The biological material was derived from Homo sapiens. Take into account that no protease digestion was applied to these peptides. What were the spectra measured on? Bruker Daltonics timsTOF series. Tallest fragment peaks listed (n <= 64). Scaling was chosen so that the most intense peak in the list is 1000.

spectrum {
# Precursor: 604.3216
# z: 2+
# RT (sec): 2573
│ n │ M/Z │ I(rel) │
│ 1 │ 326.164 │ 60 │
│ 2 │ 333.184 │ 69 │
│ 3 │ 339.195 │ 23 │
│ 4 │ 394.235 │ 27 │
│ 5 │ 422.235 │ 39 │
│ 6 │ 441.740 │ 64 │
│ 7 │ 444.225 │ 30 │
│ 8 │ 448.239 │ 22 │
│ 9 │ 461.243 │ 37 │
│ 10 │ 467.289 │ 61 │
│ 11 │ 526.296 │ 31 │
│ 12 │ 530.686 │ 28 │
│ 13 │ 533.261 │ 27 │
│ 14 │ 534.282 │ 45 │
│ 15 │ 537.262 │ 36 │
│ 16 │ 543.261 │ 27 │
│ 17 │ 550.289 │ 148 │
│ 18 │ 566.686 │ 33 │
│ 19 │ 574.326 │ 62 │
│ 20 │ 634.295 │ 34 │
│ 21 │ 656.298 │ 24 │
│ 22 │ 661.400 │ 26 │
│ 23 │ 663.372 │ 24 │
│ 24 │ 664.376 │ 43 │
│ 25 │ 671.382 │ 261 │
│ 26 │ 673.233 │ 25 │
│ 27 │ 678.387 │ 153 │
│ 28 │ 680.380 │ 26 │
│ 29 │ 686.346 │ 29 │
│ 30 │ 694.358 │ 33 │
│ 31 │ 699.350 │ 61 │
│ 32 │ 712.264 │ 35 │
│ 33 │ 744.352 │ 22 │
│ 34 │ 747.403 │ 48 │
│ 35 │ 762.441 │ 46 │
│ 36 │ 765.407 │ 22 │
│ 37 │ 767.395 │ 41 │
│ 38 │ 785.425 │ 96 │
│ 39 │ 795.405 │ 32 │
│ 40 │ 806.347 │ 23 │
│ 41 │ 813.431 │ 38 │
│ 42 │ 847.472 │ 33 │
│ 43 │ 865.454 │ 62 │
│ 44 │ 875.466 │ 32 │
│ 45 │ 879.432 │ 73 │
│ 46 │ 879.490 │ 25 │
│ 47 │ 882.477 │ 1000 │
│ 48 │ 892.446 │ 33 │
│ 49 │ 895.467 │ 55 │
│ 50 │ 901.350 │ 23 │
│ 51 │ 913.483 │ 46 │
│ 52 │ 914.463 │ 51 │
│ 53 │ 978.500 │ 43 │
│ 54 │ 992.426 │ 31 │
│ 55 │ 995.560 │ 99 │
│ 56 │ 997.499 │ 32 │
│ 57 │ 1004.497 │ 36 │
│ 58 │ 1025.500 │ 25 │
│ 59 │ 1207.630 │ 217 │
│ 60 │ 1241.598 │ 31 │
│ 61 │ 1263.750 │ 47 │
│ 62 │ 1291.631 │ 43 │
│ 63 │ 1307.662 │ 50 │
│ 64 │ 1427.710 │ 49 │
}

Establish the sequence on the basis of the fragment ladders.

Given a precursor m/z of 604.3216 and a charge of 2+, the neutral mass equals 1206.629 Da.

y ions in order from the C-terminus, measured from water plus a proton (19.018):
y2 333.184: +314.166 = a mass that would fit K + W
y3 461.243: +128.059 = Q
y4 574.326: +113.083 = L/I
y5 671.382: +97.056 = P
y6 785.425: +114.043 = N
y7 882.477: +97.052 = P
y8 995.560: +113.083 = L/I
Between the last y ion and the whole peptide (MH+): 212.08 = a mass that would fit D + P

b fragments, read from the N-terminus, starting with one proton (1.007):
b(n) 326.164: +325.157 = a stretch of undetermined residues
b(n) 537.262: +211.098 = a mass that would fit N + P
b(n) 634.295: +97.033 = P

These steps get as far as <212.08>LPNPLQ<314.166>, leaving the gaps open. I and L are not distinguished.

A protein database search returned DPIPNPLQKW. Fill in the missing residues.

DP weighs 212.080, for the gap of 212.08.
KW weighs 314.174, for the gap of 314.166.
Calculated mass 1206.640 Da; observed 1206.629 Da.

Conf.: 99%
Assigned peaks:
333.18 → y2
461.24 → y3
574.33 → y4
671.38 → y5
785.43 → y6
882.48 → y7
441.74 → y7 2+
995.56 → y8
326.16 → b3
537.26 → b5
634.30 → b6
747.40 → b7
875.47 → b8
444.23 → y3-NH3
865.45 → y7-NH3
978.50 → y8-NH3
1207.63 → prec
339.20 → int PLQ
422.24 → int PIPN
467.29 → int PLQK
550.29 → int PNPLQ
678.39 → int PNPLQK